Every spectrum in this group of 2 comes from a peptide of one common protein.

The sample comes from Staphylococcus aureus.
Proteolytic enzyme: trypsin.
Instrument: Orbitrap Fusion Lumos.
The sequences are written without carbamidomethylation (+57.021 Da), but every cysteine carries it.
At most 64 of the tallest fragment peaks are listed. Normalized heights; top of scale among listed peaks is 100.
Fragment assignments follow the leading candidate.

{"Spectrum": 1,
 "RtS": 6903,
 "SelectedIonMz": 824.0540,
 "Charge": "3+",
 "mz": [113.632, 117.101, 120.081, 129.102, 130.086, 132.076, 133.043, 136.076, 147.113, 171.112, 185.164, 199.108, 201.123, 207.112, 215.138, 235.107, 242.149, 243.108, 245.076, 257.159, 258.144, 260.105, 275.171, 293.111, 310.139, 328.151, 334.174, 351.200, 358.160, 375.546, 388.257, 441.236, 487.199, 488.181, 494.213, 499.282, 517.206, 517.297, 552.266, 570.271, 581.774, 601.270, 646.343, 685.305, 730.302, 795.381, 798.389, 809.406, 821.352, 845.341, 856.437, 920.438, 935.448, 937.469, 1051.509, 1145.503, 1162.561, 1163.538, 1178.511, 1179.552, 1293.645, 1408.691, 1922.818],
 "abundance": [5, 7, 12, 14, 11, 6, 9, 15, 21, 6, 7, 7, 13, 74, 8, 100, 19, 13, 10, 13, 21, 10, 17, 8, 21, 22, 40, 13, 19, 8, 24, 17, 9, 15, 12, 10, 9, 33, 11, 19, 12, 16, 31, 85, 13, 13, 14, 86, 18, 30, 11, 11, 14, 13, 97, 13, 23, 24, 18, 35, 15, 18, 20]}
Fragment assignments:
ion	m/z
b2	235.11
y8	1051.51
y6	809.41
internal-PTELED	685.31
a2	207.11
b3	334.17
y9	1179.55
y4	517.30
y5	646.34
y3	388.26
internal-PTE	328.15
y1	147.11
y2-NH3	258.14
internal-PTE-H2O	310.14
internal-LQ	242.15
internal-LED	358.16
b10	1178.51
b7	821.35
internal-PTEL	441.24
y2	275.17
internal-CPTE	488.18
Imm-Y	136.08
y1-H2O	129.10
y7	937.47
y2-H2O	257.16
internal-QN	243.11
y9-NH3(2+)	581.77
Imm-F	120.08
b4	494.21
y7-NH3	920.44
y1-NH3	130.09
internal-VC	260.11
internal-ED	245.08
y4-H2O	499.28
Imm-C(cam)	133.04
internal-PT	199.11
internal-PT-CO	171.11
Proposed sequence: SFVCPTELEDLQNQYEELQK - 99%

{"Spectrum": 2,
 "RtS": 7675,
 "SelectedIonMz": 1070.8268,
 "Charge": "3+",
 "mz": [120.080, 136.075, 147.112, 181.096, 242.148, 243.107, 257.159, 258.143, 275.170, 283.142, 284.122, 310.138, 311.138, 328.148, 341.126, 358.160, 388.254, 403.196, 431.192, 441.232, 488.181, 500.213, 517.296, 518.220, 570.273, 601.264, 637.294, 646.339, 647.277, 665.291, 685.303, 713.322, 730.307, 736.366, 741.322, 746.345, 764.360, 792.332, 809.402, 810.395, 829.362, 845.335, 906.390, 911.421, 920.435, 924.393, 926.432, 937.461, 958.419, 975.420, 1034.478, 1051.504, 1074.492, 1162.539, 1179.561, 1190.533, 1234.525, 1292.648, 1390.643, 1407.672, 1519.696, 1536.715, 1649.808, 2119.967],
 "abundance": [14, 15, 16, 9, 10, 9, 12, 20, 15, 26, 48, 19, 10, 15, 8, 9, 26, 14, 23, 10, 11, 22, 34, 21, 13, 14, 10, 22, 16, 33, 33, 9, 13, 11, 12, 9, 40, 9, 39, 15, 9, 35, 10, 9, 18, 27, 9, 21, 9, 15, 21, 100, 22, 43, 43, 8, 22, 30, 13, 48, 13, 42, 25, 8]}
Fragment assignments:
ion	m/z
y8	1051.50
y11	1407.67
internal-PAD	284.12
y9	1179.56
y9-NH3	1162.54
y12	1536.72
y6	809.40
y4	517.30
internal-PADFSF	665.29
internal-PTELED	685.30
y10	1292.65
a2	283.14
y3	388.25
y13	1649.81
internal-PADF	431.19
y5	646.34
b10	1234.53
b9	1074.49
y7	937.46
internal-PADFS	518.22
y8-NH3	1034.48
y2-NH3	258.14
internal-PTE-H2O	310.14
y7-NH3	920.44
y1	147.11
Imm-Y	136.08
b8	975.42
internal-PTE	328.15
y2	275.17
Imm-F	120.08
internal-PTELE	570.27
y12-NH3	1519.70
y11-NH3	1390.64
y2-H2O	257.16
b6	741.32
internal-CPTE	488.18
b2	311.14
internal-PTEL	441.23
internal-LQ	242.15
internal-LED	358.16
internal-QN	243.11
Proposed sequence: FYPADFSFVCPTELEDLQNQYEELQK - 99%

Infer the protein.
Alkyl hydroperoxide reductase C (ahpC, P0A0B5).

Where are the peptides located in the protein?
FYPADFSFVCPTELEDLQNQYEELQK (40-65), SFVCPTELEDLQNQYEELQK (46-65).

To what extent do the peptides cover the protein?
26 of the 189 residues, or 14%.